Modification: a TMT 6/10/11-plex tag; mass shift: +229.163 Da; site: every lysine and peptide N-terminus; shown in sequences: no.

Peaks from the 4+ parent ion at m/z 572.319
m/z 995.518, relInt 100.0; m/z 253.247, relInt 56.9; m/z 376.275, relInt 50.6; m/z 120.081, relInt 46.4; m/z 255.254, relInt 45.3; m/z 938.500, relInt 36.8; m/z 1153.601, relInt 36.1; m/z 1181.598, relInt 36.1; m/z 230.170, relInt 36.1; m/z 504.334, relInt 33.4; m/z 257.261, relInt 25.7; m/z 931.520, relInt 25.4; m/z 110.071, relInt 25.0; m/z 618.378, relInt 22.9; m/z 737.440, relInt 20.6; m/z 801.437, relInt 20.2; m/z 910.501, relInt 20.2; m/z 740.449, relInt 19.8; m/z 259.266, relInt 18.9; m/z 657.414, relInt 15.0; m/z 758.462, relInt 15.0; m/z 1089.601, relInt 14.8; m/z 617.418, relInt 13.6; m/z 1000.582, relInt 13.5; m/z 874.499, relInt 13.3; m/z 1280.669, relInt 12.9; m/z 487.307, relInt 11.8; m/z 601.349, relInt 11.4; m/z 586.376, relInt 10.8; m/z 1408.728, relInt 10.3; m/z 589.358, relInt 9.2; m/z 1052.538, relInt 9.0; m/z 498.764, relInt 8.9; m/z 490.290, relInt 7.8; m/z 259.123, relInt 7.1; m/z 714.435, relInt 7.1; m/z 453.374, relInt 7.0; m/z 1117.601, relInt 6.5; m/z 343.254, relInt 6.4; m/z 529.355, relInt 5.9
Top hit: LM(+15.99)VPDHGWVQFLNQK, probability 0.99
Modifications: oxidation on M2
Chemical formula: C100[13C]8H166N24[15N]2O26S
Calculated monoisotopic mass: 2285.2396 Da
Intensity explained: 68%
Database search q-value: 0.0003
Source protein: Sucrose-phosphatase (KIW84_062492, A0A9D4W606)
Residues: 87-101
Organism: Pisum sativum
Assignments: Imm-H = 110.071, Imm-F = 120.081, tag ion = 230.170, b1 = 343.254, y1 = 376.275, y2-NH3 = 487.307, b2 = 490.290, y2 = 504.334, b3 = 589.358, y3-NH3 = 601.349, y3 = 618.378, y4-NH3 = 714.435, b5-CH4SO = 737.440, b5 = 801.437, b6-CH4SO = 874.499, a6 = 910.501, b7-CH4SO = 931.520, b6 = 938.500, b7 = 995.518, b8-CH4SO = 1117.601, a8 = 1153.601, b8 = 1181.598, b9 = 1280.669, b10 = 1408.728

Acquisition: Sample organism: Lathyrus oleraceus subsp. oleraceus. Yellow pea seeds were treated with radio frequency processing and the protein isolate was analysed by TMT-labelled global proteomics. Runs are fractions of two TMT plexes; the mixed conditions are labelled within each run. Experimental condition: material: seed protein isolate. Enzyme: trypsin. Spectra from Q Exactive.